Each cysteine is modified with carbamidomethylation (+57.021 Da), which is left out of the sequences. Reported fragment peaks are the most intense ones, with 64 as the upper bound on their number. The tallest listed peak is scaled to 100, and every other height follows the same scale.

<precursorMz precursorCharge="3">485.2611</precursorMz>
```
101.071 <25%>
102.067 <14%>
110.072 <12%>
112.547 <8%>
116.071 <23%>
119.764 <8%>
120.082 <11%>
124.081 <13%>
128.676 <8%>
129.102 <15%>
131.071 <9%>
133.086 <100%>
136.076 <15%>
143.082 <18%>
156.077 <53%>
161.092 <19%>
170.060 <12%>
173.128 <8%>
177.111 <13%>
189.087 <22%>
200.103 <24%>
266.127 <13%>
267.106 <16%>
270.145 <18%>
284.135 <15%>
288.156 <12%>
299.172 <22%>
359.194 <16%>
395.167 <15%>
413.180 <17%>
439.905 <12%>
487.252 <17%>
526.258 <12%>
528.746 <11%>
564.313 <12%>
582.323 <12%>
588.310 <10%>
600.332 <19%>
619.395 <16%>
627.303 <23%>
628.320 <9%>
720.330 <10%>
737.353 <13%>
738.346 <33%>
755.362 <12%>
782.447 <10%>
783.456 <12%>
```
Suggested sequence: STVAQLVQTLEQH
How sure: 0.99
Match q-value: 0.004
From protein: ATP synthase subunit alpha, mitochondrial (ATP1, P07251)
Taxon: Saccharomyces cerevisiae
Precursor neutral mass: 1452.761 Da
Residues the ladder does not order: S1-T2
Assignments:
```
101.071 <25%> "Imm-Q"
102.067 <14%> "?"
110.072 <12%> "Imm-H"
112.547 <8%> "?"
116.071 <23%> "?"
119.764 <8%> "?"
120.082 <11%> "?"
124.081 <13%> "?"
128.676 <8%> "?"
129.102 <15%> "?"
131.071 <9%> "?"
133.086 <100%> "?"
136.076 <15%> "?"
143.082 <18%> "?"
156.077 <53%> "y(1)"
161.092 <19%> "a(2)"
170.060 <12%> "?"
173.128 <8%> "?"
177.111 <13%> "?"
189.087 <22%> "b(2)"
200.103 <24%> "internal AQ"
266.127 <13%> "y(2)-H2O"
267.106 <16%> "y(2)-NH3"
270.145 <18%> "b(3)-H2O"
284.135 <15%> "y(2)"
288.156 <12%> "b(3)"
299.172 <22%> "internal VAQ"
359.194 <16%> "b(4)"
395.167 <15%> "y(3)-H2O"
413.180 <17%> "y(3)"
439.905 <12%> "?"
487.252 <17%> "b(5)"
526.258 <12%> "y(4)"
528.746 <11%> "?"
564.313 <12%> "?"
582.323 <12%> "b(6)-H2O"
588.310 <10%> "?"
600.332 <19%> "b(6)"
619.395 <16%> "?"
627.303 <23%> "y(5)"
628.320 <9%> "?"
720.330 <10%> "?"
737.353 <13%> "y(6)-H2O"
738.346 <33%> "y(6)-NH3"
755.362 <12%> "y(6)"
782.447 <10%> "?"
783.456 <12%> "?"
```

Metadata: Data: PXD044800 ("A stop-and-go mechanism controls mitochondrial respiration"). Sample from Saccharomyces cerevisiae. Conditions of this sample: material: mitochondria. The protease here was trypsin. Instrument: Orbitrap Exploris 480.